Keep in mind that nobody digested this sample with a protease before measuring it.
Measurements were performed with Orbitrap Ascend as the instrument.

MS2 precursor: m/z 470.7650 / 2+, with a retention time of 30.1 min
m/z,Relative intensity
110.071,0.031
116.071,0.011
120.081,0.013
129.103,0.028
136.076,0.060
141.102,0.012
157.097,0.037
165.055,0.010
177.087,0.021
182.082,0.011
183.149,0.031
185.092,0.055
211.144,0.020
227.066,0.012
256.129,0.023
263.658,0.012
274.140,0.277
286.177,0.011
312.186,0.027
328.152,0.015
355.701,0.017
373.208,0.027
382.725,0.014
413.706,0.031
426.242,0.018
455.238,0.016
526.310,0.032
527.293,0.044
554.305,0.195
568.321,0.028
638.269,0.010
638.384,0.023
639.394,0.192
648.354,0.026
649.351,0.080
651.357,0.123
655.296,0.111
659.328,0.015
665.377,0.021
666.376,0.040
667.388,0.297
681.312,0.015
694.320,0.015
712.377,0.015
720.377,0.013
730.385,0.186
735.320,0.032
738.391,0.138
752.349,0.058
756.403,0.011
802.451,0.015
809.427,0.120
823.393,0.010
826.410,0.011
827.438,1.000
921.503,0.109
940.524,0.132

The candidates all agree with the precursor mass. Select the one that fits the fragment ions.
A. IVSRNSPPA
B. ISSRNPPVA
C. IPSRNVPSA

Candidate C. Matched b and y ion counts: 2 for A, 3 for B and 10 for C.

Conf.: 0.99
Assignments: 157.10: int PS-CO, 177.09: y2, 183.15: a2, 185.09: int PS, 211.14: b2, 256.13: y3-H2O, 274.14: y3, 373.21: y4, 382.73: b7(2+), 426.24: b8(2+), 455.24: int PSRN, 554.31: int PSRNV, 568.32: b5, 639.39: a6, 651.36: int PSRNVP, 667.39: b6, 712.38: y7-H2O, 730.39: y7, 809.43: y8-H2O, 827.44: y8, 940.52: p